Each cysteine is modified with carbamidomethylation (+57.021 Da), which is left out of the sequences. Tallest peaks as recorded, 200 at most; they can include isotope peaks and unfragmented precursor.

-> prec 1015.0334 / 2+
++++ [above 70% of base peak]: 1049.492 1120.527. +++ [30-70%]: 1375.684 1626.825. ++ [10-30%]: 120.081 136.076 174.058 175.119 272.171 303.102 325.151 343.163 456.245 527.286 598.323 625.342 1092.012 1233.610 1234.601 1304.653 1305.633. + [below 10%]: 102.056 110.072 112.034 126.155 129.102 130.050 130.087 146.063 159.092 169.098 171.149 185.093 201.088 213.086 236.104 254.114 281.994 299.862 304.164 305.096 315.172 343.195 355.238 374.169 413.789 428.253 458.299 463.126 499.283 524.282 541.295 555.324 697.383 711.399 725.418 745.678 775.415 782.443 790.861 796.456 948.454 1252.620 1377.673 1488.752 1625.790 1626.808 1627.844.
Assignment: VVPSSAIAAIAPWAEYMPR
Posterior probability: 99%
Other possibilities: none found
Modified residues: none | Elemental formula: C94H145N23O25S | Bonds covered: 8 of 18 | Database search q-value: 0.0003 | Organism: Trypanosoma brucei | Precursor neutral mass: 2028.052 Da
Ions assigned: y1 (175.12), y2 (272.17), y8 (1049.49), y9 (1120.53), y10 (1233.61), y11 (1304.65), y12 (1375.68), y13 (1488.75), b6 (541.30), b8 (725.42), b9 (796.46), a2 (171.15), int(AP) (169.10), int(PS) (185.09), int(AE) (201.09), int(PSSA) (343.16), int(SAIA) (343.20), int(PSSAI) (456.25), int(PSSAIA) (527.29), imm E (102.06), imm Y (136.08), imm W (159.09)

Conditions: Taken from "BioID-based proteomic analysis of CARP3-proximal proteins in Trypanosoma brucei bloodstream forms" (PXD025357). Derived from Trypanosoma brucei. Sample details: material: cells; time: bloodstream form. Peptides were generated by digestion with trypsin. The mass spectrometer used for acquisition was Q Exactive. Charge deconvolution was applied to those fragments whose charge was readable.